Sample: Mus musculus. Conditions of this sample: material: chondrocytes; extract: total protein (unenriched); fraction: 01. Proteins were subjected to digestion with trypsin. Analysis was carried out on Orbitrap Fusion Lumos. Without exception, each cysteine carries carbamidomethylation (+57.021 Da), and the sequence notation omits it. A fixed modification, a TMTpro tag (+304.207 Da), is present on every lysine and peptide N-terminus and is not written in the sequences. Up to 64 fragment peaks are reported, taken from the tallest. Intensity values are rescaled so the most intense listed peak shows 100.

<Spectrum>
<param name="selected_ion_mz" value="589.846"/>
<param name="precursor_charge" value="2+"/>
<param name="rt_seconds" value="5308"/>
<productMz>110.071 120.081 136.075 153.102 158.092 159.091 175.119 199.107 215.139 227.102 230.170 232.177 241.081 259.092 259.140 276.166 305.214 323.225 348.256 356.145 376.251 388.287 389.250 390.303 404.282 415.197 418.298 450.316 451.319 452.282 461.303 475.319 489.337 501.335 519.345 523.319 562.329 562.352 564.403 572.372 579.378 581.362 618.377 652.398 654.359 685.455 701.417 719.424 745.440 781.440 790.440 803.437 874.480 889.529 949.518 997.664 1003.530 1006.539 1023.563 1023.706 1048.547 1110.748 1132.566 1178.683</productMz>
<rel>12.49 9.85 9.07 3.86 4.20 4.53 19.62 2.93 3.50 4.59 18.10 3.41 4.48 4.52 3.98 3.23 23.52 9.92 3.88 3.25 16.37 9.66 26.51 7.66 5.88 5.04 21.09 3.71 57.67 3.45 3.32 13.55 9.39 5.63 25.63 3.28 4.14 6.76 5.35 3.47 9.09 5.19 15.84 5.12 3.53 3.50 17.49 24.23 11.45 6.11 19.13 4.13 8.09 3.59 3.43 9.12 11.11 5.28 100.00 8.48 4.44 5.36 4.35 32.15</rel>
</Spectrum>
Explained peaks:
  158.09 y1-17
  159.09 Imm-W
  175.12 y1
  259.14 y2-17
  276.17 y2
  305.21 tag ion
  348.26 a1
  376.25 b1
  389.25 y3
  562.33 b2
  790.44 b4
  803.44 y6
  1178.68 precursor
What it could be:
1) AWLDITR, probability 99%
Share of listed intensity explained: 23%
Organism: Mus musculus
Precursor neutral mass: 1177.677 Da
Stretches of unproven order: L3-D4